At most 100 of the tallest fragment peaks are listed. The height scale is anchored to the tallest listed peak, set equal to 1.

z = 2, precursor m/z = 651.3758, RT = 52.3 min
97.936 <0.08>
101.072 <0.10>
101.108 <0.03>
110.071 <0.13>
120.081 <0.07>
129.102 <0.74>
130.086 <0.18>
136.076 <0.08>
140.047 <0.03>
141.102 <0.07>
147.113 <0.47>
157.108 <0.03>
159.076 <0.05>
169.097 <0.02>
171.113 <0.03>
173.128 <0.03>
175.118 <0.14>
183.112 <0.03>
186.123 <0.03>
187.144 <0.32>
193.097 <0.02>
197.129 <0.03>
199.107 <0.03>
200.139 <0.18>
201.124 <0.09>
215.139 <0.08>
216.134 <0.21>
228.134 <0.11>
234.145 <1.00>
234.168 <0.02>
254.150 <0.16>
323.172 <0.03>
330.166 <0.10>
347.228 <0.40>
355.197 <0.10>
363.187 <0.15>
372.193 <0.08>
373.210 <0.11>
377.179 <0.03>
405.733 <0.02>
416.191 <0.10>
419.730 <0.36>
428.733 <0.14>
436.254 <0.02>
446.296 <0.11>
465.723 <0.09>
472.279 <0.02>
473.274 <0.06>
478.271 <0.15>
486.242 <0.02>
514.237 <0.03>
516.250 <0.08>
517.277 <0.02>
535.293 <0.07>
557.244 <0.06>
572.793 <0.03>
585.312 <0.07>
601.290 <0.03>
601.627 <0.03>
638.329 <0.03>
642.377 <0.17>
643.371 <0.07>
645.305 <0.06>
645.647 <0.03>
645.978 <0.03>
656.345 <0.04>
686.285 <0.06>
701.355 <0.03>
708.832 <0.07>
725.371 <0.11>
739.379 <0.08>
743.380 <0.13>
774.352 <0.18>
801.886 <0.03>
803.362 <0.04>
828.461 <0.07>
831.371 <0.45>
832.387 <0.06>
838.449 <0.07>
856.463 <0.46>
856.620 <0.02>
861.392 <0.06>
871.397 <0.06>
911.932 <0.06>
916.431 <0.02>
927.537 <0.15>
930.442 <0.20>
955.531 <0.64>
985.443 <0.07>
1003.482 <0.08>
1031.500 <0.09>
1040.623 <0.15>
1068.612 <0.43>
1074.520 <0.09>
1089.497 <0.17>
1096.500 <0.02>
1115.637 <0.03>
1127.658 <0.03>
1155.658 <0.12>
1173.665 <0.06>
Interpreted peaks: y1 at 147.11, y2 at 234.15, y3 at 347.23, y4 at 446.30, b4 at 486.24, b5 at 585.31, b6 at 656.35, b7 at 743.38, b7++ at 372.19, b8 at 856.46, b8++ at 428.73, b9 at 955.53, b9++ at 478.27, b10 at 1068.61, y1-H2O at 129.10, y1-NH3 at 130.09, y2-H2O at 216.13, b7-H2O at 725.37, b7-H2O++ at 363.19, b8-H2O at 838.45, b8-H2O++ at 419.73, a9 at 927.54, a10 at 1040.62, parent-H2O++ at 642.38, int. AS at 159.08, int. VA at 171.11, int. SL-CO at 173.13, int. SL-H2O at 183.11, int. QV-CO at 200.14, int. SL at 201.12, int. QV at 228.13, immonium Q at 101.07, immonium K at 101.11
Assignment: RSNQVASLVISK - strong
Formula: C55H100N18O18
Calculated monoisotopic mass: 1300.7463 Da
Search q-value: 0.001
Source protein: Vitellogenin (NEMVEDRAFT_v1g205229, A7S177)
Protein positions: 665-676
Organism: Nematostella vectensis
Measured neutral mass: 1300.737 Da
Specificity: one end was not made by the enzyme
Stretches of unproven order: R1-Q4

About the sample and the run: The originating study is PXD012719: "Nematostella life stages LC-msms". In terms of species, the sample is from Nematostella vectensis. Proteolytic enzyme: trypsin. Measured on Q Exactive (HCD).